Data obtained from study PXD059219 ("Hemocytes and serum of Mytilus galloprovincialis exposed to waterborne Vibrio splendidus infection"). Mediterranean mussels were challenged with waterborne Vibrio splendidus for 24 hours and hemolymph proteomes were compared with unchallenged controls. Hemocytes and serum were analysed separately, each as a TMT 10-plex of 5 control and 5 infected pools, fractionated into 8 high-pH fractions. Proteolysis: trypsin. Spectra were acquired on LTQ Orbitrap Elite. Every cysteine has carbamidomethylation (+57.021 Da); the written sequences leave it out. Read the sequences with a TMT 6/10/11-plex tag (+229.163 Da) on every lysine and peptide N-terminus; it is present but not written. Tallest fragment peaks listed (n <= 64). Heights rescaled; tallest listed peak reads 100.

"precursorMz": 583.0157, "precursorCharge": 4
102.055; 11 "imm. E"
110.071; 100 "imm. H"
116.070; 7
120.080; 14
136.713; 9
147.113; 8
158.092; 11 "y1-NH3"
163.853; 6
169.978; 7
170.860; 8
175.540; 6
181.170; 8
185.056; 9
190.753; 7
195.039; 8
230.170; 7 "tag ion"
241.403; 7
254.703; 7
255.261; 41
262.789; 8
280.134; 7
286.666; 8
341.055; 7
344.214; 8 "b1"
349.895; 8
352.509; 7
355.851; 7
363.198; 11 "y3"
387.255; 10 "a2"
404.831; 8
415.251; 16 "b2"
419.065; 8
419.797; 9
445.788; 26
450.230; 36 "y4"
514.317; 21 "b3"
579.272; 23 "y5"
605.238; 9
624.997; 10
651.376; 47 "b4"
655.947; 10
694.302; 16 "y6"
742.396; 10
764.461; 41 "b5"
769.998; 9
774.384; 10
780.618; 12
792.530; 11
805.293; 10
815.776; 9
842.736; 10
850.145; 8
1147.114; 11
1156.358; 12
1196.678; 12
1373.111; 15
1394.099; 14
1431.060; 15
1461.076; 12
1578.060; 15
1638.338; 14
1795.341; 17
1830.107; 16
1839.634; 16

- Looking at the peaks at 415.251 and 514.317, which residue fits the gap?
  The spacing of 99.066 matches valine (V), whose residue mass is 99.068.

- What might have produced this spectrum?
  NAVHIHMSDGNDDDESSTR, probability 99%